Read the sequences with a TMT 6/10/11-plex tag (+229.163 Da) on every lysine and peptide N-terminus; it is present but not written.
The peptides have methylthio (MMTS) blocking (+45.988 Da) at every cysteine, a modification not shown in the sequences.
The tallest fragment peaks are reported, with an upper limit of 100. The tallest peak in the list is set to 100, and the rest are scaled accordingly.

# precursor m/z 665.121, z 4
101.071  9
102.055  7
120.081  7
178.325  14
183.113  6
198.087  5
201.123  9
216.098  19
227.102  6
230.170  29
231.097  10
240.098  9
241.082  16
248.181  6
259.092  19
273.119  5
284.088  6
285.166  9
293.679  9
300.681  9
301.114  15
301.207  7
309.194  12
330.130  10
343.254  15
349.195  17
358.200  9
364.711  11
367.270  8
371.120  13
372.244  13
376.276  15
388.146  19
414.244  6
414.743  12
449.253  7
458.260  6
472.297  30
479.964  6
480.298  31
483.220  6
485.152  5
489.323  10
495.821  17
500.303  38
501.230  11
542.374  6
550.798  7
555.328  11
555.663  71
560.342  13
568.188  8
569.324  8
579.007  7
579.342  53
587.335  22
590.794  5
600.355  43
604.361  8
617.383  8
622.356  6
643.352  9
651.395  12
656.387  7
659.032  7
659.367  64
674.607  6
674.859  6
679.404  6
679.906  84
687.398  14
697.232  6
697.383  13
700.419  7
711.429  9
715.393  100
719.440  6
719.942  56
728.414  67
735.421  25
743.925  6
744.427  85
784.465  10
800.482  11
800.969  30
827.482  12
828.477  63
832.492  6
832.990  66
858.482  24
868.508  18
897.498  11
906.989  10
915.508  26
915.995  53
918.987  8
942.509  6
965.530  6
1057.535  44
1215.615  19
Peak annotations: imm. Q = 101.07 | imm. E = 102.06 | intact tag = 230.17 | int(VDD) = 330.13 | b1 = 343.25 | y2 2+ = 367.27 | y1 = 376.28 | b2 = 472.30 | y4 2+ = 495.82 | y5 2+ = 560.34 | b3 = 600.36 | y7 2+ = 651.40 | y8 2+ = 679.91 | a4 = 700.42 | b4 = 728.41 | y9-H2O 2+ = 735.42 | y9 2+ = 744.43 | y10 2+ = 800.97 | b5 = 827.48 | y11 2+ = 858.48 | y12-H2O 2+ = 906.99 | y12 2+ = 916.00 | b6 = 942.51 | y13 2+ = 965.53 | b7 = 1057.54
Peptide candidates:
1. LEQQVDDLEGS[-18.0106]LEQEKK (highly likely, 85%)
Mods: dehydration on S11 | Calculated monoisotopic mass: 2656.4528 Da | Cleavages seen: 14 of 16 | Precursor neutral mass: 2656.455 Da | Order not shown by the fragments: S11-L12, Q14-E15

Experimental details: Taxonomy: Mus musculus. Conditions of this sample: strain: C57BL/6J; material: quadriceps muscle; extract: TiO2 phosphopeptide enrichment (acetyl-lysine flow-through); sex: male; mixed groups: young, aged, aged + Corylin, pooled reference. Proteins were subjected to digestion with trypsin. Measurements were performed with Orbitrap Fusion Lumos as the instrument.